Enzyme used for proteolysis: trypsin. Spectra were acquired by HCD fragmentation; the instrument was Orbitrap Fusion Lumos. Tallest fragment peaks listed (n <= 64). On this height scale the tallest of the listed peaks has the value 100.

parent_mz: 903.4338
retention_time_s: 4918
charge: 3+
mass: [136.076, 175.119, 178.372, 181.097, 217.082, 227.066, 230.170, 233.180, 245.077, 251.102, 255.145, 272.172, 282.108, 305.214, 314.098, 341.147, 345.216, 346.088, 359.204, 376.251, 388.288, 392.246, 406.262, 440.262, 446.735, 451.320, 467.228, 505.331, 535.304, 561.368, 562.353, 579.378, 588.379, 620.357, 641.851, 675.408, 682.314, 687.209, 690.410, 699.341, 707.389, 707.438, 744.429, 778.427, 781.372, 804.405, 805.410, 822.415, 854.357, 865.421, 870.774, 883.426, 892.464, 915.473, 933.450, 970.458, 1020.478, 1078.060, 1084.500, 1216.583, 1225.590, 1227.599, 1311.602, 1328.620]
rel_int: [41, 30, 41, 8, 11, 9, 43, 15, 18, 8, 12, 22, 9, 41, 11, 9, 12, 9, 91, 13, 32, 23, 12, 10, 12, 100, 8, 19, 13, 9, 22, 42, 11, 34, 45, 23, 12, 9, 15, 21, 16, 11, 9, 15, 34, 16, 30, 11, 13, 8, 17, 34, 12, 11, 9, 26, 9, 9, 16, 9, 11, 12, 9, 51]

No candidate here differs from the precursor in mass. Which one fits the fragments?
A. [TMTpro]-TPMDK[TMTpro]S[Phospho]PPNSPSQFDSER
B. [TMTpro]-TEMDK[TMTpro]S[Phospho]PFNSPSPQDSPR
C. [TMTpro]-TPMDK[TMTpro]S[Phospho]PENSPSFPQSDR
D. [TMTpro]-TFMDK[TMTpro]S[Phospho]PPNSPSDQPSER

Choose B, [TMTpro]-TEMDK[TMTpro]S[Phospho]PFNSPSPQDSPR. Count of matched b and y ions: 2 for A, 11 for B, 5 for C and 2 for D.

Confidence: high
Ion assignments: {"y3": 359.204, "y12": 1328.620, "b6-H3PO4 2+": 641.851, "intact tag": 305.214, "b4": 781.372, "y8": 883.426, "y1": 175.119, "y9": 970.458, "y2": 272.172, "y6": 699.341, "p-H3PO4 3+": 870.774, "y10": 1084.500, "b2": 535.304, "b1": 406.262, "y2-NH3": 255.145, "y6-NH3": 682.314, "y14-H3PO4 2+": 915.473, "internal-PQD": 341.147, "y12-NH3": 1311.602, "y8-H2O": 865.421}